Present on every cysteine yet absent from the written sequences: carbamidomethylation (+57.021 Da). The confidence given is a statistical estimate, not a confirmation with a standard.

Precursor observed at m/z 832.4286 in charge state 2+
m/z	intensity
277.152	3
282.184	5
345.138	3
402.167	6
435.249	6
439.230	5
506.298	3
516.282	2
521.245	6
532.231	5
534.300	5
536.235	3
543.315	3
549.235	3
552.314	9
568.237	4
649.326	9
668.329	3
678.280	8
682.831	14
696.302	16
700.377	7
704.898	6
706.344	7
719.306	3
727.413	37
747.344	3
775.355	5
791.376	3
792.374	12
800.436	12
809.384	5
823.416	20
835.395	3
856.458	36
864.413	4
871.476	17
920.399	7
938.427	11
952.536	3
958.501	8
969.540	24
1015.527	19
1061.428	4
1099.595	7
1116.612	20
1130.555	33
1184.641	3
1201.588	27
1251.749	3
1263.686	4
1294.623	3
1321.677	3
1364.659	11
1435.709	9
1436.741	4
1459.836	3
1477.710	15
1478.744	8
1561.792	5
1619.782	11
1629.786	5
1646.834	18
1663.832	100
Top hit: VSLYADGSATFLTYR
Estimated probability: 99%
PTMs: none; Theoretical neutral mass: 1662.8253 Da; Error: +10.4 ppm; Intensity explained: 47%
Interpreted peaks: 282.184: b3-H2O, 439.230: y3, 506.298: a5, 516.282: b5-H2O, 534.300: b5, 552.314: y4, 649.326: b6, 682.831: y12++, 706.344: b7, 775.355: b8-H2O, 800.436: y6, 823.416: precursor-H2O++, 864.413: b9, 871.476: y7, 958.501: y8, 1015.527: y9, 1130.555: y10, 1201.588: y11, 1364.659: y12, 1663.832: precursor

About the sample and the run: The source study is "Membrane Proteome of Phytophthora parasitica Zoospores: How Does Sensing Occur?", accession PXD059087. The sample derives from Phytophthora nicotianae. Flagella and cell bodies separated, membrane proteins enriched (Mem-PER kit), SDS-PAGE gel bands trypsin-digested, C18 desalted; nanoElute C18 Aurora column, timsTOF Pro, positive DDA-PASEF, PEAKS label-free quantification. The sample: material: zoospore flagella membrane fraction; time: zoospore stage; medium: V8 liquid medium, then 2% water agar for 7 days, zoospores released in water; extract: membrane-enriched (Mem-PER), SDS-PAGE gel band in-gel tryptic digest. The digesting enzyme was trypsin. Instrument used: timsTOF Pro.